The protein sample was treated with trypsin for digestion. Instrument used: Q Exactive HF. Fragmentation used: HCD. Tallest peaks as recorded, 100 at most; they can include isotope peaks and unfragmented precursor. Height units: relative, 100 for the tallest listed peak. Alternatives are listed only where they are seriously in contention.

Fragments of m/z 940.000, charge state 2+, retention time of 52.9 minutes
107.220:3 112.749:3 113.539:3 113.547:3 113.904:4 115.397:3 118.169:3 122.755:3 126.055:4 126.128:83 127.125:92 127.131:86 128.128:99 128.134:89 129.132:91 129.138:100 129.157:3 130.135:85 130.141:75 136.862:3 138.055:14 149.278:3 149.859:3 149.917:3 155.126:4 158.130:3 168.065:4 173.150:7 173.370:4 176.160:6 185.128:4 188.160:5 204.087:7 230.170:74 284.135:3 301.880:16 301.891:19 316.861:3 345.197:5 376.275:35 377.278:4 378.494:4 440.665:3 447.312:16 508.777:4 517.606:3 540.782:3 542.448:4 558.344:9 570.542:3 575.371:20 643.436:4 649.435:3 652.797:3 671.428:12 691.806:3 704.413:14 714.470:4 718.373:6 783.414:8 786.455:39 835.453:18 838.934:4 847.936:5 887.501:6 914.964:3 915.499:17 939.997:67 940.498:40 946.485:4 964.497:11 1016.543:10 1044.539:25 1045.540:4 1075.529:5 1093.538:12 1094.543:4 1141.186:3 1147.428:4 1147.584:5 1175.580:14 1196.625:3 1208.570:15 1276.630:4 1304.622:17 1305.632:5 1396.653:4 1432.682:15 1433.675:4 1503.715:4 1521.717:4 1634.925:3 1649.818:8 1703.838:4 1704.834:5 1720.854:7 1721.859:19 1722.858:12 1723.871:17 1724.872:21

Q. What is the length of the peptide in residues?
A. A total of 12 residues.

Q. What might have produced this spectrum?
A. LAEK(tmt)DEEMEQAK(tmt)
How sure: near certain, 99%

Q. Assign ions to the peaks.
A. 376.28 [y1] | 447.31 [y2] | 575.37 [y3] | 704.41 [y4] | 835.45 [y5] | 964.50 [y6] | 1093.54 [y7] | 1208.57 [y8] | 783.41 [y9++] | 847.94 [y10++] | 185.13 [b2] | 671.43 [b4] | 786.46 [b5] | 915.50 [b6] | 1044.54 [b7] | 1175.58 [b8] | 1304.62 [b9] | 1432.68 [b10] | 1503.72 [b11] | 558.34 [y3-NH3] | 946.49 [y6-H2O] | 1075.53 [y7-H2O] | 838.93 [y10-H2O++] | 643.44 [a4] | 887.50 [a6] | 1016.54 [a7] | 1147.58 [a8] | 1276.63 [a9] | 940.00 [p++] | 230.17 [intact tag] | 126.13 [reporter] | 127.13 [reporter] | 127.13 [reporter] | 128.13 [reporter] | 128.13 [reporter] | 129.13 [reporter] | 129.14 [reporter] | 130.14 [reporter] | 130.14 [reporter] | 377.28 [y1 isotope] | 940.50 [p++ isotope] | 1045.54 [b7 isotope] | 1094.54 [y7 isotope] | 1305.63 [b9 isotope] | 1433.68 [b10 isotope]

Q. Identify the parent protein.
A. Myosin-6 (Myh6, Q02566), residues 1578 to 1589 (other genes whose proteins hold it: 1).

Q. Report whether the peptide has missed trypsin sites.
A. No cut occurred after K4, so the count is 1.